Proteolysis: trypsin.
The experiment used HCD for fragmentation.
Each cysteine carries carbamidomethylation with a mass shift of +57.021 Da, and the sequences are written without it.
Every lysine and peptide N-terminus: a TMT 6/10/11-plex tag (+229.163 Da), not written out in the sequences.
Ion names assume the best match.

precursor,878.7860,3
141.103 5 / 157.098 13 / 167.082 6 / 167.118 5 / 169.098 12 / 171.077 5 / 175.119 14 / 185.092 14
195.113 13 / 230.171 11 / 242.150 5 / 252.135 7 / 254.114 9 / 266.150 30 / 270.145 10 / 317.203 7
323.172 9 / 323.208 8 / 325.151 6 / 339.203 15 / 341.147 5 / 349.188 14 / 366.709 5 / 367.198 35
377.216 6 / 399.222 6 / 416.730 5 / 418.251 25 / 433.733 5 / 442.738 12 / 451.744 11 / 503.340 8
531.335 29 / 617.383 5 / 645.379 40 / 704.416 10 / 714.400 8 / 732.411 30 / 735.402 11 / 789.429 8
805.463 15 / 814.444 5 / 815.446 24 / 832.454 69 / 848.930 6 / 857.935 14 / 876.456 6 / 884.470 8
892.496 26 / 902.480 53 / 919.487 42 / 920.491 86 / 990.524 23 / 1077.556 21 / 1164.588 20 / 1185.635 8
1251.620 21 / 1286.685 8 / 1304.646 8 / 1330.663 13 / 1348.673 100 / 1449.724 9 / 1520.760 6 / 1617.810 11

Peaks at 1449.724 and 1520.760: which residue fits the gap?
Spacing 71.036 -> alanine (A), residue mass 71.037.

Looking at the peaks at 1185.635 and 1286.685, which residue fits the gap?
A difference of 101.050 is observed; it matches threonine (T), residue mass 101.048.

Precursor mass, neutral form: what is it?
First m/z − 1.00728, then × 3: 2633.336 Da.

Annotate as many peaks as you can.
- y1+, 175.119
- y3+, 377.216
- y7+, 735.402
- y8+, 832.454
- y8++, 416.730
- y9+, 919.487
- y10+, 990.524
- y11+, 1077.556
- y12+, 1164.588
- y13+, 1251.620
- y14+, 1348.673
- y15+, 1449.724
- y16+, 1520.760
- y17+, 1617.810
- y18++, 857.935
- b1+, 317.203
- b2+, 418.251
- b3+, 531.335
- b4+, 645.379
- b5+, 732.411
- b7+, 920.491
- b10+, 1185.635
- b11+, 1286.685
- y8-H2O+, 814.444
- y14-H2O+, 1330.663
- y18-H2O++, 848.930
- b5-H2O+, 714.400
- b6-H2O+, 815.446
- b7-H2O+, 902.480
- a3+, 503.340
- a4+, 617.383
- a5+, 704.416
- a7+, 892.496
- PA-CO internal, 141.103
- SP-CO internal, 157.098
- SP-H2O internal, 167.082
- PP-CO internal, 167.118
- PA internal, 169.098
- SP internal, 185.092
- PP internal, 195.113
- PAT-H2O internal, 252.135
- PPA internal, 266.150
- PAT internal, 270.145
- PPAT internal, 367.198
- cleaved tag, 230.171

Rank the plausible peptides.
STINSTSPPATPSSSASPGSTLTTR, probability 0.99

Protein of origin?
choline-phosphate cytidylyltransferase (Pcyt1, Q7K4C7), residues 10 to 34.